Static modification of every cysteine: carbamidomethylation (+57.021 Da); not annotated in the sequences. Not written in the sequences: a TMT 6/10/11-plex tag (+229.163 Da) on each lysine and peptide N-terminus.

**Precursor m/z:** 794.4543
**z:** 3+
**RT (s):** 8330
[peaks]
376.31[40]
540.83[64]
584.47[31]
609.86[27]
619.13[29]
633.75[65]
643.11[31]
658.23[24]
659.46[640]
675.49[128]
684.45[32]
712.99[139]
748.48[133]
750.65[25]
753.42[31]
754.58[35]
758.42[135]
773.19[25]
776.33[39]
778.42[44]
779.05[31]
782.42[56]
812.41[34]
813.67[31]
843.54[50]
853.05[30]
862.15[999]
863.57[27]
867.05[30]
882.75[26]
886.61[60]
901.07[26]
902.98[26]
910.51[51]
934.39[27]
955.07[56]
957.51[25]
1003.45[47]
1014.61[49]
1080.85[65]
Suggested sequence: AFYSIVGLSSLGAQVPDAK
Confidence: probable, 90%
Modified residues: only the fixed ones | Bonds covered: 7 of 18 | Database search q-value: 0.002 | Protein match: Dolichyl-diphosphooligosaccharide--protein glycosyltransferase subunit 2 (RPN2, P04844) | Protein's organism: Homo sapiens | Observed mass: 2380.341 Da | Cleavage: one end was not made by the enzyme
Peak annotations: 376.31 [y1]; 584.47 [b9++]; 659.46 [y4]; 675.49 [b11-H2O++]; 684.45 [b11++]; 712.99 [b12++]; 748.48 [b13++]; 758.42 [y5]; 853.05 [b15-H2O++]; 862.15 [b15++]; 886.61 [y6]; 957.51 [y7]; 1014.61 [y8]

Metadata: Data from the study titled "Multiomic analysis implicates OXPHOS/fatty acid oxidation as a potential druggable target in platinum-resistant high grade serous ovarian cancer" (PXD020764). Sampled organism(s): Homo sapiens. The proteins had been digested by trypsin. The fragmentation method was CID, and the measurements were made on Orbitrap Fusion. Expect fragment mass errors of up to 0.5 m/z.